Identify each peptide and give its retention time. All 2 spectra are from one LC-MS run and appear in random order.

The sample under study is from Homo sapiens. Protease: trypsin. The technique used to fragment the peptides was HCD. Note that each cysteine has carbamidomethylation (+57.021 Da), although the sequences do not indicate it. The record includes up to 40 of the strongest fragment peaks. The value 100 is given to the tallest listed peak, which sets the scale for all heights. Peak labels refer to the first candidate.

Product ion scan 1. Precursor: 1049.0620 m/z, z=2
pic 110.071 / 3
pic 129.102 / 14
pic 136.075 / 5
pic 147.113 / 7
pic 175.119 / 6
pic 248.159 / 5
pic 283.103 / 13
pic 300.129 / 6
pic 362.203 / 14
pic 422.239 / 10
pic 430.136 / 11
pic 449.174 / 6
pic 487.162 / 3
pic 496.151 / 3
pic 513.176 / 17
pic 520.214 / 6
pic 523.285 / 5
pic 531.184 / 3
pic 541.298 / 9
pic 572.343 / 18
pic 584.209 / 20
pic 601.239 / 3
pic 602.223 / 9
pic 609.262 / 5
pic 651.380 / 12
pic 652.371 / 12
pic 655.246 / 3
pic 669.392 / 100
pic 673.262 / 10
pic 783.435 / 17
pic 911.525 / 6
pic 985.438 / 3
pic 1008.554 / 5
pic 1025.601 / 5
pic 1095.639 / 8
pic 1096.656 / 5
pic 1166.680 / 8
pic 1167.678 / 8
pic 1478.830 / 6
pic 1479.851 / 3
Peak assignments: y1 +K = 147.113 | y2 +T = 248.159 | y3 +N = 362.203 | y5 +PI = 572.343 | y6 +P = 669.392 | y7 +N = 783.435 | y8 +K = 911.525 | y10 +AL = 1095.639 | y11 +A = 1166.680 | b3 +QGN = 300.129 | y1-H2O = 129.102 | y6-H2O = 651.380 | y6-NH3 = 652.371 | b3-NH3 = 283.103 | b4-NH3 = 430.136 | b5-NH3 = 531.184 | b6-H2O = 601.239 | b6-NH3 = 602.223 | b7-NH3 = 673.262 | b10-NH3 = 985.438 | NPPI internal = 422.239 | PPINT internal = 523.285 | y11 13C = 1167.678
Proposed peptide: QGNM(ox)TAALQAALKNPPINTK
Confidence in the match: confident, 99%
Recorded at 81.3 min

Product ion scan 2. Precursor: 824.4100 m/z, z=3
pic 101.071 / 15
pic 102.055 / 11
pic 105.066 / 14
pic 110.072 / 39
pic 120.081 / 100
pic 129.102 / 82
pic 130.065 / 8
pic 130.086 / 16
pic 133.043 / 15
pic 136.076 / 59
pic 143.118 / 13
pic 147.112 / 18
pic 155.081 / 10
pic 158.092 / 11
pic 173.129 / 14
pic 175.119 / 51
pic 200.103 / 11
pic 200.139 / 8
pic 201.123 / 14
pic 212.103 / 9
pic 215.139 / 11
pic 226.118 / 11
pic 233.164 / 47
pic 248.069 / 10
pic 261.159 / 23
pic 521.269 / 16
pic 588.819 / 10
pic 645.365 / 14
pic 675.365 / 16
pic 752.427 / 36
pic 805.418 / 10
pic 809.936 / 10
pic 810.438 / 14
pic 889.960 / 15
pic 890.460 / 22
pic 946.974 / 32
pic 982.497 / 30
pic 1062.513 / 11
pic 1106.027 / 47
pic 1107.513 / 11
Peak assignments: y1 +R = 175.119 | y10(2+) = 588.819 | y11(2+) +L = 645.365 | y13(2+) +TI = 752.427 | y14(2+) +D = 809.936 | y15(2+) +C = 889.960 | y16(2+) +N = 946.974 | y17(2+) +A = 982.497 | y18(2+) +C = 1062.513 | y19(2+) +S = 1106.027 | b2 +LF = 261.159 | y1-NH3 = 158.092 | a2 = 233.164 | IS-CO internal = 173.129 | IS internal = 201.123 | TI internal = 215.139 | SC internal = 248.069 | immonium E = 102.055 | immonium F = 120.081 | immonium C(cam) = 133.043 | y14(2+) 13C = 810.438 | y15(2+) 13C = 890.460
Proposed peptide: LFSCANCDTILTNRSELISTR
Confidence in the match: confident, 99%
Recorded at 118.2 min